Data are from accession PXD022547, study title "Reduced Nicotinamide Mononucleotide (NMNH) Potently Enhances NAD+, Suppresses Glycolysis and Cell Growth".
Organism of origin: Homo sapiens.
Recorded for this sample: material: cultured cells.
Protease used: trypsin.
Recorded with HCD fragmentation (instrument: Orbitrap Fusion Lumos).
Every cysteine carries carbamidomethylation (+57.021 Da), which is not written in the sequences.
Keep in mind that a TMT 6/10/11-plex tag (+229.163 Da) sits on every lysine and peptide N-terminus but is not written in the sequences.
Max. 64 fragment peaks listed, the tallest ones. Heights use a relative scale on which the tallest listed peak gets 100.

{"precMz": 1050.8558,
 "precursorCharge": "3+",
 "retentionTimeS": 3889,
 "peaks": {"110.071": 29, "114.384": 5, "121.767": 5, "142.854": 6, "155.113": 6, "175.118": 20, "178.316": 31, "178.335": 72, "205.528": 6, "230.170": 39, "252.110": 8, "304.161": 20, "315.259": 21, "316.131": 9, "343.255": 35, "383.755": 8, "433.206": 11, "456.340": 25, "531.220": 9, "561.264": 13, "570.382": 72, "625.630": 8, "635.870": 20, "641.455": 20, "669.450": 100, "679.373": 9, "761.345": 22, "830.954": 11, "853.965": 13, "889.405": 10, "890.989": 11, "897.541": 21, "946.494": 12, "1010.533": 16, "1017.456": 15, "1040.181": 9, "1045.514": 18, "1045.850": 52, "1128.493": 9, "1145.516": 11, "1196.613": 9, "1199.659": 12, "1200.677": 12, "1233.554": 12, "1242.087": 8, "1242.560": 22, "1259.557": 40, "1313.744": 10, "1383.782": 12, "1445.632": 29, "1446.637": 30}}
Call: ILNVPMSSQLAANHWNQQQAEQEER - high, 99%
Error: -1.9 ppm; Backbone bonds with an ion: 17 of 24; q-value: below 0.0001; From protein: Regulator of nonsense transcripts 2 (UPF2, Q9HAU5); Order not fixed by the main ion series: P5-M6, S7-Q9, L10-A11, A12-H14, A20-E21
Marked peaks:
110.071  Imm-H
175.118  y1
230.170  whole tag
252.110  int(NH)
304.161  y2
315.259  a1
316.131  int(PMS)
343.255  b1
433.206  y3
456.340  b2
531.220  int(PMSSQ)
561.264  y4
570.382  b3
641.455  a4
669.450  b4
761.345  y6
889.405  y7
897.541  b6
946.494  b15²⁺
1017.456  y8
1128.493  y9-NH3
1145.516  y9
1199.659  b9
1259.557  y10
1383.782  b11
1445.632  y11
1446.637  y11 M+1